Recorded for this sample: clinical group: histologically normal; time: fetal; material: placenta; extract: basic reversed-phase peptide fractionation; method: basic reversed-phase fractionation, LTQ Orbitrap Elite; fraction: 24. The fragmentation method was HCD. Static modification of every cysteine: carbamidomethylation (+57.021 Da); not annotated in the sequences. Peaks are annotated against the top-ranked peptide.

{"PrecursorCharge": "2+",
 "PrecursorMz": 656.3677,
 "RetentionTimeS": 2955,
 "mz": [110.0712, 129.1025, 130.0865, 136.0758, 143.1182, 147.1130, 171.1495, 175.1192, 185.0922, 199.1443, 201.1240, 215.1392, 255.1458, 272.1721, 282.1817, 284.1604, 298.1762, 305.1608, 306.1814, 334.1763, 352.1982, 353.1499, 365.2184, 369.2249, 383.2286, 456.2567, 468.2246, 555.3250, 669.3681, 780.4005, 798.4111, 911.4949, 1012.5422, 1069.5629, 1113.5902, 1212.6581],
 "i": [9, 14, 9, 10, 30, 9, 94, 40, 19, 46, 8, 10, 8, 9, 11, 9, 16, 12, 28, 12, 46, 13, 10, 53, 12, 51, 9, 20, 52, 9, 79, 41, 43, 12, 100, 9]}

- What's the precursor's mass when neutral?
  With 1.00728 as the proton mass, (m/z − 1.00728) × 2 = 1310.721 Da.

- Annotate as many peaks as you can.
  * 171.1495 = a2
* 175.1192 = y1
* 185.0922 = internal SP
* 199.1443 = b2
* 201.1240 = internal VT
* 215.1392 = internal TL
* 255.1458 = y2-NH3
* 272.1721 = y2
* 282.1817 = b3-H2O
* 284.1604 = internal VSP
* 352.1982 = y3-NH3
* 369.2249 = y3
* 383.2286 = b4-H2O
* 456.2567 = y4
* 555.3250 = y5
* 669.3681 = y6
* 780.4005 = y7-H2O
* 798.4111 = y7
* 911.4949 = y8
* 1012.5422 = y9
* 1113.5902 = y10
* 1212.6581 = y11

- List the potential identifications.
  VVTTLENVSPPR (99%)

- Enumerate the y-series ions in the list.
  y1, y2, y3, y4, y5, y6, y7, y8, y9, y10 and y11.

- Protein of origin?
  Fibronectin (FN1, P02751), residues 1898 to 1909.

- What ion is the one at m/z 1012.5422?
  Ion y9 is the peak at m/z 1012.5422: the last 9 residues (TLENVSPPR), charge 1+.